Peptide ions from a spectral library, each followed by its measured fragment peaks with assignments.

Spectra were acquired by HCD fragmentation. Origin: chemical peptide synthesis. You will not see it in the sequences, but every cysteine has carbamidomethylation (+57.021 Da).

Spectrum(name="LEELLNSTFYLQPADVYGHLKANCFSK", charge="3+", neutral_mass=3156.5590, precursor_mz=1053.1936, peaks={215.139: (7, "a2"), 243.134: (26, "b2"), 356.217: (4, "internal ELL"), 372.176: (37, "b3"), 457.267: (9, "a4"), 485.260: (47, "b4"), 570.352: (13, "a5"), 598.345: (37, "b5"), 662.828: (4, "y11++"), 695.362: (6, "b6-NH3"), 712.380: (21, "b6"), 712.861: 5, 782.396: (5, "b7-NH3"), 799.418: (11, "b7"), 853.920: (74, "y15++"), 865.440: 5, 882.459: (5, "b8-H2O"), 883.445: (6, "b8-NH3"), 892.107: 4, 900.469: (7, "b8"), 908.950: (6, "y16-H2O++"), 909.440: (16, "y16-NH3++"), 917.951: (38, "y16++"), 929.472: (8, "y24+++"), 966.824: 9, 967.141: 7, 967.488: 7, 972.488: (16, "y25+++"), 974.494: (46, "y17++"), 1015.497: (4, "y26+++"), 1029.534: (6, "b9-H2O"), 1030.517: (5, "b9-NH3"), 1034.511: 4, 1036.190: 4, 1039.198: 4, 1041.195: 13, 1044.512: 6, 1047.195: (26, "precursor-H2O+++"), 1047.525: (94, "b9"), 1056.022: (58, "y18++"), 1129.564: (52, "y19++"), 1130.543: 25, 1180.089: (43, "y20++"), 1181.537: 5, 1193.569: (5, "b10-NH3"), 1210.609: (6, "b10"), 1223.604: (50, "y21++"), 1225.075: 7, 1263.114: 4, 1271.615: (4, "y22-H2O++"), 1272.096: (10, "y22-NH3++"), 1280.619: (100, "y22++"), 1282.102: 11, 1306.659: (4, "b11-NH3"), 1323.689: (7, "b11"), 1324.672: 6, 1328.654: (7, "y23-NH3++"), 1337.161: (39, "y23++"), 1393.711: (7, "y24++"), 1394.209: (14, "y24++ iso1"), 1451.756: (6, "b12"), 1458.262: 9, 1458.729: 11, 1706.828: (4, "y15")})
Estimated probability: 0.99